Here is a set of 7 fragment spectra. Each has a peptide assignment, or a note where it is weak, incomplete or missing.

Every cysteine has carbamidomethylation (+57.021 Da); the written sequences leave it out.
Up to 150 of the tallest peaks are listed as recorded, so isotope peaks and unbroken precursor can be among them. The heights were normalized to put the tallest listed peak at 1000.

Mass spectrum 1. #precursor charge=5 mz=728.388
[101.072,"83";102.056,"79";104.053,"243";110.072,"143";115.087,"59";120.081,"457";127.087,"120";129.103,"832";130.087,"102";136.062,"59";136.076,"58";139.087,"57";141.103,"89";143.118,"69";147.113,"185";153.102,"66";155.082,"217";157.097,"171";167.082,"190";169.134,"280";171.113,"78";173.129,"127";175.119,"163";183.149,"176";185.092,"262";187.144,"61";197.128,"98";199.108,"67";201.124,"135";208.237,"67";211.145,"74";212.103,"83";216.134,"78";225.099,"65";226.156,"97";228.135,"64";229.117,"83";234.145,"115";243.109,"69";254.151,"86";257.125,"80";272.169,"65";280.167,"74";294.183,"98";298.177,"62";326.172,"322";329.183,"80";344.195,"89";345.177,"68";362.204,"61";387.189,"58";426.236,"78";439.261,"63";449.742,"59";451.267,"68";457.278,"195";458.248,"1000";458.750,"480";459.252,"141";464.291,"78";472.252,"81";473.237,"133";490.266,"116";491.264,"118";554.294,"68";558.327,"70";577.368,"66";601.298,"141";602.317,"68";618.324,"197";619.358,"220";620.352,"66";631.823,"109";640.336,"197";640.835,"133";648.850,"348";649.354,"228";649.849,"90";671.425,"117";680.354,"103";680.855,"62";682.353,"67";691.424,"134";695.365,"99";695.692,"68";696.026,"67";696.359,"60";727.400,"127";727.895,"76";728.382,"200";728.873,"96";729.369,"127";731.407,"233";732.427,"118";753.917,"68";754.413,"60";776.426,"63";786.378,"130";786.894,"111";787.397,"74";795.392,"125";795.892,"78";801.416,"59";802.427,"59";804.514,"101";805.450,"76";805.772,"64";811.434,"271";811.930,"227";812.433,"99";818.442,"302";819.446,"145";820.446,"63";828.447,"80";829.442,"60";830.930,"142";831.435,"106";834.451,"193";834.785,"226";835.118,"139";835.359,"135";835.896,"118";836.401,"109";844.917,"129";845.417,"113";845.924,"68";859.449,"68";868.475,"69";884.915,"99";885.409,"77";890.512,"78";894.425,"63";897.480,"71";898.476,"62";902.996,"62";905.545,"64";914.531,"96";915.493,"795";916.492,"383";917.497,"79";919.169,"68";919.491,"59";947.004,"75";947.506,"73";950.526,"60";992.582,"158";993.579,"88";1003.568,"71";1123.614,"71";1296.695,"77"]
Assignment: no peptide assigned

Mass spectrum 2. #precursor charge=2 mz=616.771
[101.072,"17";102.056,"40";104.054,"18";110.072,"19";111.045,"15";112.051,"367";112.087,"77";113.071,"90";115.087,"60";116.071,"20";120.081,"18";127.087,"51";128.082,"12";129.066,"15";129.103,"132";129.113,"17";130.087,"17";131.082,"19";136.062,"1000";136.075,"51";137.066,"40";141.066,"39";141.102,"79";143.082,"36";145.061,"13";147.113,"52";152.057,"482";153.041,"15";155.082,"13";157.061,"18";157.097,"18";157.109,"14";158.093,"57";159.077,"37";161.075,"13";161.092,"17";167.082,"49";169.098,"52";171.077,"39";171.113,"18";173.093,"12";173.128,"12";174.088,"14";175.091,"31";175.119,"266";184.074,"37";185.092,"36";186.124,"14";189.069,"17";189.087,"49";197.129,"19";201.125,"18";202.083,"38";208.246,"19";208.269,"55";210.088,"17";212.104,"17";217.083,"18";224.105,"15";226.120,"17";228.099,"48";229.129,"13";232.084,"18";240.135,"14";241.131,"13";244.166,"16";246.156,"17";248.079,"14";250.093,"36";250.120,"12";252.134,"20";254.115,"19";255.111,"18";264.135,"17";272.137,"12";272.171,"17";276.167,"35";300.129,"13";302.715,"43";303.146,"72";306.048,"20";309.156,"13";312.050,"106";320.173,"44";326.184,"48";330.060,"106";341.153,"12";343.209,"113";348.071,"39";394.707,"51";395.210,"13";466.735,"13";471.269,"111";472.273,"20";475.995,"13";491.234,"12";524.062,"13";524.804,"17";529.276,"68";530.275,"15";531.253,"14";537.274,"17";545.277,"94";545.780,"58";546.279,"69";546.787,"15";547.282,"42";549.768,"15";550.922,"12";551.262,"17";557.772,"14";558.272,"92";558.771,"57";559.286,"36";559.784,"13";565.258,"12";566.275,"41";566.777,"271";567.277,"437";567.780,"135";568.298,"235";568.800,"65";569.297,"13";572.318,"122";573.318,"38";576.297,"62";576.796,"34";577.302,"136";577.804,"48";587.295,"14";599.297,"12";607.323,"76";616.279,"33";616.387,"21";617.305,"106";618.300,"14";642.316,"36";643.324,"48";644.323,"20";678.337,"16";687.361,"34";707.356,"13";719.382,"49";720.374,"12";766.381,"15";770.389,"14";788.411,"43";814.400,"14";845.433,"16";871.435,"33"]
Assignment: GTSTS[+79.9663]FTGAPAR (85%); alternatively GTS[+79.9663]TSFTGAPAR (5%); alternatively GTST[+79.9663]SFTGAPAR (5%)
Localization is not certain.
Explained intensity: 15%
Labelled peaks, taking the likeliest candidate:
- imm. R-NH3, 112.087
- imm. F, 120.081
- imm. R, 129.113
- a2, 131.082
- b2-H2O, 141.066
- y1-H2O, 157.109
- y1-NH3, 158.093
- b2, 159.077
- y1, 175.119
- b3-H2O, 228.099
- y2-NH3, 229.129
- y2, 246.156
- y3-NH3, 326.184
- y3, 343.209
- y8-H3PO4 2+, 394.707
- y8-H3PO4 2+ M+1, 395.210
- y5, 471.269
- y5 M+1, 472.273
- y6, 572.318
- y6 M+1, 573.318
- y7, 719.382
- y7 M+1, 720.374
- y8-H3PO4, 788.411

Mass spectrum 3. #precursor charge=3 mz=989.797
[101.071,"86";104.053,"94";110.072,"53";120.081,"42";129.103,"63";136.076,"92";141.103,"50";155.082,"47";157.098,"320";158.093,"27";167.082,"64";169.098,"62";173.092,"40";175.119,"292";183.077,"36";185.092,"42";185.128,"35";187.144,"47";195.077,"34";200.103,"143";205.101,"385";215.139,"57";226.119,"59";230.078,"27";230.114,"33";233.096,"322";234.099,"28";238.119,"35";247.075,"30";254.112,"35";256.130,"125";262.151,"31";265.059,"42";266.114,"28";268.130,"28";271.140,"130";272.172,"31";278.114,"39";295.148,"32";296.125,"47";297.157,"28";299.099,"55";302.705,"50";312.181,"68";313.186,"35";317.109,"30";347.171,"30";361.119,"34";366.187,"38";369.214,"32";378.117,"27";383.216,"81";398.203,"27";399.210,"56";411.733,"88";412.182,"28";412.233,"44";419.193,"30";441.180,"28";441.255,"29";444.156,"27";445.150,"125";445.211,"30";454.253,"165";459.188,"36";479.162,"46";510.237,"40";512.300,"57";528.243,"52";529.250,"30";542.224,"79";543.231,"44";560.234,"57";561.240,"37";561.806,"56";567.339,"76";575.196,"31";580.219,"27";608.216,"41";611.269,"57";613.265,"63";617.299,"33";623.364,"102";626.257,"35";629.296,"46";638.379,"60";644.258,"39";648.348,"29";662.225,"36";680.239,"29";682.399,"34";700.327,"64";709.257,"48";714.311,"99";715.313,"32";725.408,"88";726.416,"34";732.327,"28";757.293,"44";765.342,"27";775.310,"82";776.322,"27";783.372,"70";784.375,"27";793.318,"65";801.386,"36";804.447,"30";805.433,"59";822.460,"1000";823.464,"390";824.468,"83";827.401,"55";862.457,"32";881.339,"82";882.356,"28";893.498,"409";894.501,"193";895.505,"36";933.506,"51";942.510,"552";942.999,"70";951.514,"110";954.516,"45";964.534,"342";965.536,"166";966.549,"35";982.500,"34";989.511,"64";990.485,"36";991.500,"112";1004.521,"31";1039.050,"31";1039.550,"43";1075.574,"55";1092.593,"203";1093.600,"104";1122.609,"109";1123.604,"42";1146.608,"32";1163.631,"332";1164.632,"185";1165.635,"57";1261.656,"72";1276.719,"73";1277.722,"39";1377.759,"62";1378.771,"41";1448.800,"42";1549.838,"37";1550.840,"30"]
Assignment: TMMDGGSLPS[+79.9663]PTYTATIAQAAPSAIAAHR (80%); alternatively TMMDGGSLPSPT[+79.9663]YTATIAQAAPSAIAAHR (10%)
Localization is not certain.
Labelled peaks, taking the likeliest candidate:
- imm. Q, 101.071
- imm. M, 104.053
- imm. H, 110.072
- imm. Y, 136.076
- AP-CO internal, 141.103
- TA-H2O internal, 155.082
- PS-CO internal, 157.098
- y1-NH3, 158.093
- PS-H2O internal, 167.082
- AP internal, 169.098
- TA internal, 173.092
- y1, 175.119
- PS internal, 185.092
- IA internal, 185.128
- TI-CO internal, 187.144
- AQ internal, 200.103
- a2, 205.101
- TI internal, 215.139
- DGG internal, 230.078
- b2, 233.096
- b2 M+1, 234.099
- APS-H2O internal, 238.119
- MD internal, 247.075
- APS internal, 256.130
- PS[+79.9663] internal, 265.059
- AQA internal, 271.140
- y2-NH3, 295.148
- y2, 312.181
- IAQ internal, 313.186
- DGGS internal, 317.109
- MDGG internal, 361.119
- y3-NH3, 366.187
- PSAI internal, 369.214
- MMD internal, 378.117
- y3, 383.216
- y8 2+, 411.733
- y8 2+ M+1, 412.233
- y4, 454.253
- b4, 479.162
- y5, 567.339
- b6-H2O, 575.196
- y6, 638.379
- b7-H2O, 662.225
- b7, 680.239
- y7, 725.408
- y7 M+1, 726.416
- b8-H2O, 775.310
- b8-H2O M+1, 776.322
- b8, 793.318
- y8-H2O, 804.447
- y8-NH3, 805.433
- y8, 822.460
- y8 M+1, 823.464
- y8 M+2, 824.468
- y9, 893.498
- y9 M+1, 894.501
- y9 M+2, 895.505
- y10, 964.534
- y10 M+1, 965.536
- y10 M+2, 966.549
- y21-H3PO4 2+, 1039.050
- y21-H3PO4 2+ M+1, 1039.550
- y11-NH3, 1075.574
- y11, 1092.593
- y11 M+1, 1093.600
- y12-NH3, 1146.608
- y12, 1163.631
- y12 M+1, 1164.632
- y12 M+2, 1165.635
- y13, 1276.719
- y13 M+1, 1277.722
- y14, 1377.759
- y14 M+1, 1378.771
- y15, 1448.800
- y16, 1549.838
- y16 M+1, 1550.840

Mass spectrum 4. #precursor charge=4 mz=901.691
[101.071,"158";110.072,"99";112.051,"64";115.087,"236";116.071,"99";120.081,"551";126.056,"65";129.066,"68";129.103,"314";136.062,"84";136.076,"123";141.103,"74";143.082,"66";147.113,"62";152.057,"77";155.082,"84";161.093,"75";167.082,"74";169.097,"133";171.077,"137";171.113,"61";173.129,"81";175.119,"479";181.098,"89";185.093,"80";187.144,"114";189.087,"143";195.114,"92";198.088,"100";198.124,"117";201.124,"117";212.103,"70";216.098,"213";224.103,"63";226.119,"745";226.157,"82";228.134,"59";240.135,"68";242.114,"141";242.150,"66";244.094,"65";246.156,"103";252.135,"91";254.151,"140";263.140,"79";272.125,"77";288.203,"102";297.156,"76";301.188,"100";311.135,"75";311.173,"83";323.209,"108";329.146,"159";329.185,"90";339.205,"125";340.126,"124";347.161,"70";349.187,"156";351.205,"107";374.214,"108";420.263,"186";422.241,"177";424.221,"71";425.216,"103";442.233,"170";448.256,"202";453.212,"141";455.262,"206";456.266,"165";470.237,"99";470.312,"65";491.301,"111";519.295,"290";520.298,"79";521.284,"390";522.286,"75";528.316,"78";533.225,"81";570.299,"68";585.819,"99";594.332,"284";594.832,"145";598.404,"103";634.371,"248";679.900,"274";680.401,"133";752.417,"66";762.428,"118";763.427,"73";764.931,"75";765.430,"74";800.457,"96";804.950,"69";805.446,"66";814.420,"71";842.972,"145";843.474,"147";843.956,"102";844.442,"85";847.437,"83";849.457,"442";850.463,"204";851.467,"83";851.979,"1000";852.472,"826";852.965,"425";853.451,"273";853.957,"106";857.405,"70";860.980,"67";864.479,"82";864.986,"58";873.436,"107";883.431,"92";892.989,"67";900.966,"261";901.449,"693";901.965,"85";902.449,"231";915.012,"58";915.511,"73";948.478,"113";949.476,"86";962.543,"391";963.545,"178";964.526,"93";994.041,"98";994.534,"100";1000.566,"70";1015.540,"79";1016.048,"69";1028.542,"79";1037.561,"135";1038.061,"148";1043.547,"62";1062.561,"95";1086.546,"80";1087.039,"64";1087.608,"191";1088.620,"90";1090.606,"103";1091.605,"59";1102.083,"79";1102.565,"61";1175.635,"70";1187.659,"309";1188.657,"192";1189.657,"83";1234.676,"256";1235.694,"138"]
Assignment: unknown

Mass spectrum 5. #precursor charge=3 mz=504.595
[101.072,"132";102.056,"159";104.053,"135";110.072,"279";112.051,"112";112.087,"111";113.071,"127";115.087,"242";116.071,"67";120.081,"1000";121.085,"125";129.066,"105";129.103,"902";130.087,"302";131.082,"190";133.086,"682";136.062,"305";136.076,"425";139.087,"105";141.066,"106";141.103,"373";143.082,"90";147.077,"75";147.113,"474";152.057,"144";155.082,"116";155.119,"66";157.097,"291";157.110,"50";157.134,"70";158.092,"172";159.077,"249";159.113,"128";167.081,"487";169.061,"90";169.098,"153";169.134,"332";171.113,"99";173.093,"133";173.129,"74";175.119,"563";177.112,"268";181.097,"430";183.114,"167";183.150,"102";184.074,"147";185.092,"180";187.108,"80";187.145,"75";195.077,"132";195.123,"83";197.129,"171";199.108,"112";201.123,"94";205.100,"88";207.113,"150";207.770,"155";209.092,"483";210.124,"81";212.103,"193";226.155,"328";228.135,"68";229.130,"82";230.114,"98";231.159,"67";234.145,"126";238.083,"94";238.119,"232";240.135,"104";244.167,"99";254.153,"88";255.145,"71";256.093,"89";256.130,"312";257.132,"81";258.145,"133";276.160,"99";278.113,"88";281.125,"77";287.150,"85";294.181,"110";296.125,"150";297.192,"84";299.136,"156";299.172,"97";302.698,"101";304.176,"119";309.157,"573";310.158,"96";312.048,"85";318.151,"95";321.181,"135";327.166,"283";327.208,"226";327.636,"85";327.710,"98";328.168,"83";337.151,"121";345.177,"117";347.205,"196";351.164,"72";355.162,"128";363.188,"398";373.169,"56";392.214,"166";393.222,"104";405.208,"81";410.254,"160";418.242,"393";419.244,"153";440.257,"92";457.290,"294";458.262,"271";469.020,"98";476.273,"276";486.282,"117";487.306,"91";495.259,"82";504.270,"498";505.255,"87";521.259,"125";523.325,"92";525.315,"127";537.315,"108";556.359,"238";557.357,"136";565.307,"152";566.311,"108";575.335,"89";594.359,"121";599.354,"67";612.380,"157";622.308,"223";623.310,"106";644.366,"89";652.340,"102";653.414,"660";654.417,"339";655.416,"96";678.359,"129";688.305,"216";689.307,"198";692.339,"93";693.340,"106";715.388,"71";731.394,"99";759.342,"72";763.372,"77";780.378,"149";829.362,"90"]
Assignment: KPTITAAS[+79.9663]SVISEK (55%); alternatively KPTITAASS[+79.9663]VISEK (35%); alternatively KPTIT[+79.9663]AASSVISEK (5%)
Localization is not certain.
Labelled peaks, taking the likeliest candidate:
- imm. E, 102.056
- y1-H2O, 129.103
- y1-NH3, 130.087
- y1, 147.113
- y3-H2O 2+, 173.093
- b2, 226.155
- y2-H2O, 258.145
- y2, 276.160
- b3, 327.208
- y3-H2O, 345.177
- y3, 363.188
- y4-H2O, 458.262
- y4, 476.273
- b5-H2O, 523.325
- y5, 575.335
- b6-H2O, 594.359
- b6, 612.380
- y6-H2O, 644.366
- y13 2+, 692.339
- y7-H3PO4, 731.394
- y7, 829.362

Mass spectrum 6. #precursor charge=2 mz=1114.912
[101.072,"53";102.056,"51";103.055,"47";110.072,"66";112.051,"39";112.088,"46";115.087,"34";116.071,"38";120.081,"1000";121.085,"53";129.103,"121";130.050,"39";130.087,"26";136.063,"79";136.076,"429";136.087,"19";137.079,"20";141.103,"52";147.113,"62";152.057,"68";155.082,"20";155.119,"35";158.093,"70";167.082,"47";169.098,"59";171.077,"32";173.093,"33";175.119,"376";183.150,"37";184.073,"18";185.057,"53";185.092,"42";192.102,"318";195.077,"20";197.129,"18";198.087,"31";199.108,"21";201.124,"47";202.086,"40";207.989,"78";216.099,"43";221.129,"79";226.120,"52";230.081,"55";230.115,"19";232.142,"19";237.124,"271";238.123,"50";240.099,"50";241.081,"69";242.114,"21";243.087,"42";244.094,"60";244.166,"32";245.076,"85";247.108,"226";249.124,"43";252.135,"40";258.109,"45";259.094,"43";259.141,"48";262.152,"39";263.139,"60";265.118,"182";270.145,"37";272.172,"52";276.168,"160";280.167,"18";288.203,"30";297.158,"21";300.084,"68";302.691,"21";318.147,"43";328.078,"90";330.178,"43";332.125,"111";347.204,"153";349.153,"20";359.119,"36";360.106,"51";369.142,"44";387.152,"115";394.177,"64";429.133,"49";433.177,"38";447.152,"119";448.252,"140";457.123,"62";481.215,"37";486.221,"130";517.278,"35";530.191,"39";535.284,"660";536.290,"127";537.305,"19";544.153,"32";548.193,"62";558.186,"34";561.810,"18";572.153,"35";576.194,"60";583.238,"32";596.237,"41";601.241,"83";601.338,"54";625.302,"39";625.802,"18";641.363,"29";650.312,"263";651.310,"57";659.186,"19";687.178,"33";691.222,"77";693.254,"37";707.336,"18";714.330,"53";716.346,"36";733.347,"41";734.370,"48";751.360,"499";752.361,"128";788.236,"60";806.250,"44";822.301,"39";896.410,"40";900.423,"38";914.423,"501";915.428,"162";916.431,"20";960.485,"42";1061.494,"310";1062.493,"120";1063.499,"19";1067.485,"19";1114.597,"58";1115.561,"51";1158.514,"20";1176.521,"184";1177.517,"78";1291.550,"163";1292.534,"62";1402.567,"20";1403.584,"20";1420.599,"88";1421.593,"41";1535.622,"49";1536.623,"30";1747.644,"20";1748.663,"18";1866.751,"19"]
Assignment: YTFS[+79.9663]DDEDDFYTDSTATR (95%)
Explained intensity: 62%
Labelled peaks:
- imm. E, 102.056
- imm. R-NH3, 112.088
- imm. F, 120.081
- imm. F M+1, 121.085
- imm. Y, 136.076
- imm. Y M+1, 137.079
- TA-H2O internal, 155.082
- y1-NH3, 158.093
- TA internal, 173.093
- y1, 175.119
- TF-CO internal, 221.129
- a2, 237.124
- a2 M+1, 238.123
- DE internal, 245.076
- b2-H2O, 247.108
- TF internal, 249.124
- y2-NH3, 259.141
- b2, 265.118
- y2, 276.168
- y3-NH3, 330.178
- y3, 347.204
- DDE internal, 360.106
- b3-H2O, 394.177
- y4, 448.252
- b4-H3PO4, 481.215
- y5-H2O, 517.278
- y5, 535.284
- y5 M+1, 536.290
- b5-H3PO4, 596.237
- y6, 650.312
- y6 M+1, 651.310
- y7-H2O, 733.347
- y7, 751.360
- y7 M+1, 752.361
- y8-H2O, 896.410
- y8, 914.423
- y8 M+1, 915.428
- y8 M+2, 916.431
- y9, 1061.494
- y9 M+1, 1062.493
- y9 M+2, 1063.499
- y10-H2O, 1158.514
- y10, 1176.521
- y10 M+1, 1177.517
- y11, 1291.550
- y11 M+1, 1292.534
- y12-H2O, 1402.567
- y12-H2O M+1, 1403.584
- y12, 1420.599
- y12 M+1, 1421.593
- y13, 1535.622
- y13 M+1, 1536.623
- y16-H3PO4, 1866.751

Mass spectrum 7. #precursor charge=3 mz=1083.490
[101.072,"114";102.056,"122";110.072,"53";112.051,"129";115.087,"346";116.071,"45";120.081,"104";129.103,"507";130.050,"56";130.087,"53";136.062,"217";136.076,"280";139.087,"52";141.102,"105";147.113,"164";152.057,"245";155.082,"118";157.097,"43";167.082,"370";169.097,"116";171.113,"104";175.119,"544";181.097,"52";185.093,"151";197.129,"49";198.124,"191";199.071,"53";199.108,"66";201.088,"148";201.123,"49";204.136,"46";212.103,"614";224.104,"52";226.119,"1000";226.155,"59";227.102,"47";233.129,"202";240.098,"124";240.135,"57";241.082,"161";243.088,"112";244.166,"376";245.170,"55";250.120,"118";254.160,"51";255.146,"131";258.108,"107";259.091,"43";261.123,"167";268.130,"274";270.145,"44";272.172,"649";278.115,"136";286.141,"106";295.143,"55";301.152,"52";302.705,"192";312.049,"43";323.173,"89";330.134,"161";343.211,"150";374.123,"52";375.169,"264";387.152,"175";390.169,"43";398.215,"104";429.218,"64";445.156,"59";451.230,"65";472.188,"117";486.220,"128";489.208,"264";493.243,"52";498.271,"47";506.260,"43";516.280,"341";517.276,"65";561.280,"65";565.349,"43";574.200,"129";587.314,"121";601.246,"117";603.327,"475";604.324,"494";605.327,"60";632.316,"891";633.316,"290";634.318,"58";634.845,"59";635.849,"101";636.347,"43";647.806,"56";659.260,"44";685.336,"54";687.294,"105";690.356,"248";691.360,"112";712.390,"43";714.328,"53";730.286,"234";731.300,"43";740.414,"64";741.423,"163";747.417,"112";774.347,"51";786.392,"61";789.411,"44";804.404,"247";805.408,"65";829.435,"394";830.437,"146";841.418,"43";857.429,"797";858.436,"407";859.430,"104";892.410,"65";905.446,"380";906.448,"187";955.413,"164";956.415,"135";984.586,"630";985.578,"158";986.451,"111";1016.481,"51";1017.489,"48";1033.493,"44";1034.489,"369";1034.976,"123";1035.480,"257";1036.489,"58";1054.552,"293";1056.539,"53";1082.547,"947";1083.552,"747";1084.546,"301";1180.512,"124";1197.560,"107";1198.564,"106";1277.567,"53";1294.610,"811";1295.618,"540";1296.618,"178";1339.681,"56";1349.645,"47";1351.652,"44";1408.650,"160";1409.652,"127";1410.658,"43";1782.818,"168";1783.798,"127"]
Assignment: not identified

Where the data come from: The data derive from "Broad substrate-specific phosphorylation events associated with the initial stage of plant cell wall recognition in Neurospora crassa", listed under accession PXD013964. Organism: Neurospora crassa. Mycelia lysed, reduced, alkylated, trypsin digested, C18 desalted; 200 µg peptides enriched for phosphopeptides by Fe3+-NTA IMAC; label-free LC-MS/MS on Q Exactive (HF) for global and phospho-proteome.